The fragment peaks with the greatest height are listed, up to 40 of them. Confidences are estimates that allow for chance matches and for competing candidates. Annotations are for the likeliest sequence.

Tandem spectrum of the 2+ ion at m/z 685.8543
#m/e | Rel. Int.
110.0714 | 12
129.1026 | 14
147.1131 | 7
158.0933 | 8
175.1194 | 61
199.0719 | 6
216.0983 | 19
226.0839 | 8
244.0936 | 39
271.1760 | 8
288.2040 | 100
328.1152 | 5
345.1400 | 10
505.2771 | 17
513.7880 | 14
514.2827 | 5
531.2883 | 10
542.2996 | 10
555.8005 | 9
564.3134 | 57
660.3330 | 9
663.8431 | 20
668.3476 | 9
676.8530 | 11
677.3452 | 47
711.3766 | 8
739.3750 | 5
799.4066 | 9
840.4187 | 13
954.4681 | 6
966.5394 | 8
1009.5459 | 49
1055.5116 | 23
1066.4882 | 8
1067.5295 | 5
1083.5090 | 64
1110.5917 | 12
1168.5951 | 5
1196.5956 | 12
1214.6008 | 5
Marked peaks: 175.1194 = y(1) +R, 288.2040 = y(2) +I, 531.2883 = y(4) +NE, 660.3330 = y(5) +E, 513.7880 = y(8)²⁺ +PIR, 564.3134 = y(9)²⁺ +T, 244.0936 = b(2) +NE, 345.1400 = b(3) +T, 711.3766 = b(6) +PIR, 840.4187 = b(7) +E, 954.4681 = b(8) +N, 1083.5090 = b(9) +E, 1196.5956 = b(10) +I, 158.0933 = y(1)-NH3, 271.1760 = y(2)-NH3, 799.4066 = y(6)-NH3, 1009.5459 = y(8)-NH3, 505.2771 = y(8)-NH3²⁺, 1110.5917 = y(9)-NH3, 555.8005 = y(9)-NH3²⁺, 226.0839 = b(2)-H2O, 328.1152 = b(3)-NH3, 1066.4882 = b(9)-NH3, 216.0983 = a(2), 1055.5116 = a(9), 1168.5951 = a(10), 676.8530 = p-H2O²⁺, 677.3452 = p-NH3²⁺, 739.3750 = int. PIRENE
Suggested sequence: NETPIRENEIR [99%]
Modified residues: none | Formula: C56H95N19O21 | Monoisotopic mass: 1369.6950 Da | Mass error: -0.7 ppm | Explained intensity: 86% | Backbone bonds with an ion: 7 of 10 | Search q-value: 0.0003 | Stretches of unproven order: N1-E2, P4-R6

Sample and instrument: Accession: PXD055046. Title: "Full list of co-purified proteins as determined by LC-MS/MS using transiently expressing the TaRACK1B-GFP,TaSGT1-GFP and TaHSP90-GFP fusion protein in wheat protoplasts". Organism(s): Triticum aestivum. Sample details: material: protoplasts; genotype: transient expression of TaSGT1-GFP; treatment: bait TaSGT1-GFP; time: 16 h after transfection; extract: immunoprecipitation eluate. Digestion protease: trypsin. Fragmentation = HCD.